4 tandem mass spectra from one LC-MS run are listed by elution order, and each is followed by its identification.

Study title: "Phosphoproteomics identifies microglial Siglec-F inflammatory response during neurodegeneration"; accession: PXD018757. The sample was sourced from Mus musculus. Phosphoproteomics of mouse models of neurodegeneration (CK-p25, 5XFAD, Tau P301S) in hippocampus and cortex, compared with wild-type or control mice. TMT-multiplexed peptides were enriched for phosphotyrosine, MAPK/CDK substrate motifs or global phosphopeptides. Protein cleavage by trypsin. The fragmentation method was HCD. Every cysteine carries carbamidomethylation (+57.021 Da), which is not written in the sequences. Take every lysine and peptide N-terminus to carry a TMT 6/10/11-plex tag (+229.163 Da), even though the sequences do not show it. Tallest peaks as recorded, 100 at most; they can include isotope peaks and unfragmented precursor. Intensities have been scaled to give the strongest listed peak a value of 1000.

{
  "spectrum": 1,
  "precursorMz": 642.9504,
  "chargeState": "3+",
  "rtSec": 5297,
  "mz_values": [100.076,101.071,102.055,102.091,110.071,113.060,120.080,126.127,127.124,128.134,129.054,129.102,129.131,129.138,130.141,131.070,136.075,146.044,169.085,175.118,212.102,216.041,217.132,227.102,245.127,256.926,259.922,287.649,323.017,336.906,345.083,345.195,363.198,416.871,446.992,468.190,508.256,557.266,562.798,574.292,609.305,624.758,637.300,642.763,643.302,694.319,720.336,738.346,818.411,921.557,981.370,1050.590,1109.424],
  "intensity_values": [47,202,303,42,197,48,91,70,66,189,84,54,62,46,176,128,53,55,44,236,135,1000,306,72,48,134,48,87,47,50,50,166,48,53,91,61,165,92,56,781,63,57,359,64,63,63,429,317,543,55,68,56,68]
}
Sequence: DYETY[Phospho]QPFPNSTR
P(correct): 0.99
Competing matches: none in contention
PTMs: phosphorylation on Y5
Theoretical neutral mass: 1925.8400 Da
Precursor error: -5.5 ppm
Bond coverage: 9 of 12
Protein: Catenin delta-2 (Ctnnd2, O35927)
Precursor neutral mass: 1925.829 Da
Peak labels:
m/z 175.118: y1
m/z 363.198: y3
m/z 574.292: y5
m/z 287.649: y5++
m/z 818.411: y7
m/z 345.195: b1
m/z 508.256: b2
m/z 637.300: b3
m/z 738.346: b4
m/z 981.370: b5
m/z 1109.424: b6
m/z 557.266: y5-NH3
m/z 720.336: b4-H2O
m/z 609.305: a3
m/z 212.102: int PN
m/z 217.132: int PF-CO
m/z 245.127: int PF
m/z 345.083: int TY[Phospho]
m/z 101.071: Q immonium
m/z 102.055: E immonium
m/z 120.080: F immonium
m/z 136.075: Y immonium
m/z 216.041: Y(ph) immonium
m/z 126.127: tag reporter
m/z 127.124: tag reporter
m/z 128.134: tag reporter
m/z 129.131: tag reporter
m/z 129.138: tag reporter
m/z 130.141: tag reporter

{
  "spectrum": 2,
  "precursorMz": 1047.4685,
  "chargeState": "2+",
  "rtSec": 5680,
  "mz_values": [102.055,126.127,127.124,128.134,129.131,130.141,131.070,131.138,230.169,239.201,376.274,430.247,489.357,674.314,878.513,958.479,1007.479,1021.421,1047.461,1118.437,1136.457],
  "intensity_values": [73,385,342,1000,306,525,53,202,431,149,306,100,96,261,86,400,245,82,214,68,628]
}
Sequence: AEEDSMEDPY[Phospho]ELK
P(correct): 0.99
Competing matches: none in contention
PTMs: phosphorylation on Y10
Theoretical neutral mass: 2092.9318 Da
Precursor error: -4.4 ppm
Bond coverage: 6 of 12
Protein: Protein piccolo (Pclo, Q9QYX7)
Precursor neutral mass: 2092.922 Da
Peak labels:
m/z 376.274: y1
m/z 489.357: y2
m/z 958.479: y5
m/z 430.247: b2
m/z 674.314: b4
m/z 1021.421: b7
m/z 1136.457: b8
m/z 1118.437: b8-H2O
m/z 1047.461: prec++
m/z 102.055: E immonium
m/z 230.169: tag ion
m/z 126.127: tag reporter
m/z 127.124: tag reporter
m/z 128.134: tag reporter
m/z 129.131: tag reporter
m/z 130.141: tag reporter
m/z 131.138: tag reporter

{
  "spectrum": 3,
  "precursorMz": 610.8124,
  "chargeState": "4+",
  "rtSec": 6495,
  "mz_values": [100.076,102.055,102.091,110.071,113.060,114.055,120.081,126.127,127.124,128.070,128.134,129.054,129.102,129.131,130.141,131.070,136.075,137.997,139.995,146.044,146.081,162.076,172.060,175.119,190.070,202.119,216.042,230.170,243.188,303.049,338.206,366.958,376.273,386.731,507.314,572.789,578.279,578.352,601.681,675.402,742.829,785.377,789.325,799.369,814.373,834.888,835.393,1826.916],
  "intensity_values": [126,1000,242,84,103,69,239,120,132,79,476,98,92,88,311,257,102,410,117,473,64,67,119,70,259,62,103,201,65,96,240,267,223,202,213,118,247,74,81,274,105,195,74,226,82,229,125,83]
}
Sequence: SIGAAEDDRPY[Phospho]LAPPAMK
P(correct): 0.90
Competing matches: none in contention
PTMs: phosphorylation on Y11
Theoretical neutral mass: 2439.2275 Da
Precursor error: -2.9 ppm
Bond coverage: 8 of 17
Protein: SH3 and multiple ankyrin repeat domains protein 1 (Shank1, D3YZU1)
Precursor neutral mass: 2439.220 Da
Peak labels:
m/z 376.273: y1
m/z 507.314: y2
m/z 578.352: y3
m/z 675.402: y4
m/z 338.206: y4++
m/z 386.731: y5++
m/z 572.789: b9++
m/z 742.829: b11++
m/z 799.369: b12++
m/z 834.888: b13++
m/z 102.055: E immonium
m/z 136.075: Y immonium
m/z 216.042: Y(ph) immonium
m/z 230.170: tag ion
m/z 126.127: tag reporter
m/z 127.124: tag reporter
m/z 128.134: tag reporter
m/z 129.131: tag reporter
m/z 130.141: tag reporter
m/z 835.393: b13++ iso1

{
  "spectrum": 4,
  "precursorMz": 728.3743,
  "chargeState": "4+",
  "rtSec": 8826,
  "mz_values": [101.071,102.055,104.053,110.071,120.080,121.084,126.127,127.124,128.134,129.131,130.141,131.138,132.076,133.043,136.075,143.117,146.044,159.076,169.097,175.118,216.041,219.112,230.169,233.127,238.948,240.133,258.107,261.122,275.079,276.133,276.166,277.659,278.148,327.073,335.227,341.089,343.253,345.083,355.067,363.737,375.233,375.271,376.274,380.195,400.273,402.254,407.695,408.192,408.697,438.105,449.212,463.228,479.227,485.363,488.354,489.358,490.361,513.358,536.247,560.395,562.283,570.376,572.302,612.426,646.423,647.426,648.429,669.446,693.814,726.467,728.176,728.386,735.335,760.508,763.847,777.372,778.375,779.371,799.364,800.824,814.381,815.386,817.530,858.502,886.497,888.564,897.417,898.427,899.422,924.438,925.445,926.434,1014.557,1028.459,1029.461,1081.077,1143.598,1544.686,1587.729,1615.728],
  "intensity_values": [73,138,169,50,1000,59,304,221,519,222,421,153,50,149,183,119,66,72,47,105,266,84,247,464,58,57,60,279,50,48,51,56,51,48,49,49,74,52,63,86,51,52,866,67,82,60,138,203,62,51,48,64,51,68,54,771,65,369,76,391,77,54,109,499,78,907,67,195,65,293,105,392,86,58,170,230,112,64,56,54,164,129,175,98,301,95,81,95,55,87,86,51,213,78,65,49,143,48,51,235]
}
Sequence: IGIVGGCQEY[Phospho]TGAPYFAGISALK
P(correct): 0.98
Competing matches: none in contention
PTMs: phosphorylation on Y10
Theoretical neutral mass: 2909.4804 Da
Precursor error: -4.2 ppm
Bond coverage: 18 of 22
Protein: ATP-dependent (S)-NAD(P)H-hydrate dehydratase (Naxd, Q9CZ42)
Precursor neutral mass: 2909.468 Da
Peak labels:
m/z 376.274: y1
m/z 489.358: y2
m/z 560.395: y3
m/z 647.426: y4
m/z 760.508: y5
m/z 817.530: y6
m/z 888.564: y7
m/z 343.253: b1
m/z 400.273: b2
m/z 513.358: b3
m/z 612.426: b4
m/z 669.446: b5
m/z 726.467: b6
m/z 886.497: b7
m/z 1014.557: b8
m/z 1143.598: b9
m/z 1544.686: b12
m/z 1615.728: b13
m/z 485.363: a3
m/z 858.502: a7
m/z 1587.729: a13
m/z 159.076: int TG
m/z 169.097: int AP
m/z 219.112: int FA
m/z 233.127: int PY-CO
m/z 258.107: int QE
m/z 261.122: int PY
m/z 275.079: int GGC
m/z 276.133: int FAG
m/z 327.073: int Y[Phospho]T-H2O
m/z 345.083: int Y[Phospho]T
m/z 408.192: int PYF
m/z 479.227: int APYF
m/z 536.247: int PYFAG
m/z 101.071: Q immonium
m/z 102.055: E immonium
m/z 120.080: F immonium
m/z 133.043: C(cam) immonium
m/z 136.075: Y immonium
m/z 216.041: Y(ph) immonium
m/z 230.169: tag ion
m/z 126.127: tag reporter
m/z 127.124: tag reporter
m/z 128.134: tag reporter
m/z 129.131: tag reporter
m/z 130.141: tag reporter
m/z 131.138: tag reporter
m/z 121.084: F immonium iso1
m/z 490.361: y2 iso1
m/z 648.429: y4 iso1